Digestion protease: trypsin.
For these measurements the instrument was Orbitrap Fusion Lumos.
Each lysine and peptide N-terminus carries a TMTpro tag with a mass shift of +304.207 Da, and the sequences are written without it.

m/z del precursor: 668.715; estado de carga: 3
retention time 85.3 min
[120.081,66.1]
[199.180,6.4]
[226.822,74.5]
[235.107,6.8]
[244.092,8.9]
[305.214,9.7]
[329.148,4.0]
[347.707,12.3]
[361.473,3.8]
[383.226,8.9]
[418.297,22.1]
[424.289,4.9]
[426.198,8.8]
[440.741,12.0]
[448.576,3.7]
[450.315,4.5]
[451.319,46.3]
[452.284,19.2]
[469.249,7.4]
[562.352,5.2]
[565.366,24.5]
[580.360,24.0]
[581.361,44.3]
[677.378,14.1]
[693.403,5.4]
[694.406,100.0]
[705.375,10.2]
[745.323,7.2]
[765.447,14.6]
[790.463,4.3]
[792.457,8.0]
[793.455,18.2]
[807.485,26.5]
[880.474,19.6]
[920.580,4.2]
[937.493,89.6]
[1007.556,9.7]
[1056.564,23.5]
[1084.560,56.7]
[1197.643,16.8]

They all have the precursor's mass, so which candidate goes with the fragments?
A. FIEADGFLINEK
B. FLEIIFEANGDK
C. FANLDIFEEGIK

A

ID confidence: near certain
Peak labels: immonium F = 120.081; internal NE = 244.092; whole tag = 305.214; y3(2+) = 347.707; a1 = 424.289; y1 = 451.319; b1 = 452.284; y2-18 = 562.352; b2 = 565.366; y2 = 580.360; y3-17 = 677.378; b3 = 694.406; b4 = 765.447; y4-17 = 790.463; y4 = 807.485; b5 = 880.474; y5 = 920.580; b6 = 937.493; a7 = 1056.564; b7 = 1084.560; b8 = 1197.643